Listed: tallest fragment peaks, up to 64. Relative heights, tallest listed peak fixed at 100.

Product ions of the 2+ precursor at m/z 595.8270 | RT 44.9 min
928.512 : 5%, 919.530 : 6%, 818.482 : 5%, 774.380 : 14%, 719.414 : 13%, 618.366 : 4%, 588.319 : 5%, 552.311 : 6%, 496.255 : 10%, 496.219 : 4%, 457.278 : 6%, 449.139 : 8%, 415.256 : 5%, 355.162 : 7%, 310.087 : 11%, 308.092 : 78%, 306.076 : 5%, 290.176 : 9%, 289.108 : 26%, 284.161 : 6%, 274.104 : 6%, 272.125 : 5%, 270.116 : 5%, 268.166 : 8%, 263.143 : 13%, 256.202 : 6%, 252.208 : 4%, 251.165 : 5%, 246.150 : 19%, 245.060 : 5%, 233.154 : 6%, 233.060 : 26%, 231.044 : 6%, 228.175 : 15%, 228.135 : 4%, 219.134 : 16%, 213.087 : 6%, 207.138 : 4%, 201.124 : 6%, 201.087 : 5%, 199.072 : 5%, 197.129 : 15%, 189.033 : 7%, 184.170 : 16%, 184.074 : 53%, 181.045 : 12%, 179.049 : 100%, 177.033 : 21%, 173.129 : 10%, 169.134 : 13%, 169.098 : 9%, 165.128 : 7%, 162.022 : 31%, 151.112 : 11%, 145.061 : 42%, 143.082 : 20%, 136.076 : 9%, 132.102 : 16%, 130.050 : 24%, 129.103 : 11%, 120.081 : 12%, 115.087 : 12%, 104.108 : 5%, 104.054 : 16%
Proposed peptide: AAETVTKGGIML
Estimated confidence: probable
Precursor error: +1.5 ppm; Intensity explained: 14%; Backbone bonds with an ion: 7 of 11
Identified fragments: y1 at 132.102; y2 at 263.143; y6 at 618.366; y7 at 719.414; y8 at 818.482; y9 at 919.530; b2 at 143.082; b3 at 272.125; b10 at 928.512; b4-H2O at 355.162; a2 at 115.087; immonium M at 104.054

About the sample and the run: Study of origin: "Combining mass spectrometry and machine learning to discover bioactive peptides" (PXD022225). organism=Mus musculus. Sample conditions: material: liver; strain: C57BL/KS; genotype: Lepr db/+; health: lean control; time: age 15 weeks. Data were acquired on peptides that had not been treated with a protease. The fragmentation method was HCD.